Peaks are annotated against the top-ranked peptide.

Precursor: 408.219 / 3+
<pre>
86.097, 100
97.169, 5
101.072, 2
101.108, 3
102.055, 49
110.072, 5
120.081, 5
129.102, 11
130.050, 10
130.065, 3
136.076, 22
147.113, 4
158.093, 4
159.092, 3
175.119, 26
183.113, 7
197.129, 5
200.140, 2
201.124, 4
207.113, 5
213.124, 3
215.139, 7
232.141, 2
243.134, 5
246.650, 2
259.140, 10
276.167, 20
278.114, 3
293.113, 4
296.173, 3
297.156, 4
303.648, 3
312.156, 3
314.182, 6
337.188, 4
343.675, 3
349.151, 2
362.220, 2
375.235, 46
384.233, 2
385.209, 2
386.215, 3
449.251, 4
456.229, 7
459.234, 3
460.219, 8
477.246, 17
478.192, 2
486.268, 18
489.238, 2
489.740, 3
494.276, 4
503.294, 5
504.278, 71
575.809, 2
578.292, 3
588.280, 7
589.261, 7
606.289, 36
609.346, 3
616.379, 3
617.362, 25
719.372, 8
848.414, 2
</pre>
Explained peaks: [(175.119, "y1"), (276.167, "y2"), (375.235, "y3"), (504.278, "y4"), (617.362, "y5"), (200.140, "b2"), (314.182, "b3"), (477.246, "b4"), (606.289, "b5"), (303.648, "b5(2+)"), (719.372, "b6"), (848.414, "b7"), (158.093, "y1-NH3"), (259.140, "y2-NH3"), (486.268, "y4-H2O"), (183.113, "b2-NH3"), (296.173, "b3-H2O"), (297.156, "b3-NH3"), (459.234, "b4-H2O"), (460.219, "b4-NH3"), (588.280, "b5-H2O"), (589.261, "b5-NH3"), (101.108, "a1"), (449.251, "a4"), (578.292, "a5"), (201.124, "int VT"), (215.139, "int EI-CO"), (243.134, "int EI"), (278.114, "int NY"), (293.113, "int YE"), (349.151, "int ANY"), (478.192, "int ANYE"), (86.097, "immonium L/I"), (102.055, "immonium E"), (136.076, "immonium Y")]
Leading candidate: KANYEIEVTR
Confidence: 99%
Lower-ranked matches: nothing close
Formula: C53H87N15O18
Intensity explained: 82%
Bond coverage: 8 of 9
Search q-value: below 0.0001
Measured neutral mass: 1221.635 Da

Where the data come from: The biological source of the sample is Drosophila melanogaster. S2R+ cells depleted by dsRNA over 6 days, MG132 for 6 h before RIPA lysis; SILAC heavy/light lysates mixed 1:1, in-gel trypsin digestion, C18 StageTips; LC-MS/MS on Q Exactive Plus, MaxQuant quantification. Recorded for this sample: strain: S2R+; material: cells; genotype: control knockdown (lacZ dsRNA). Proteins were cut into peptides with trypsin. Instrument used: Q Exactive Plus. Fragmentation used: HCD.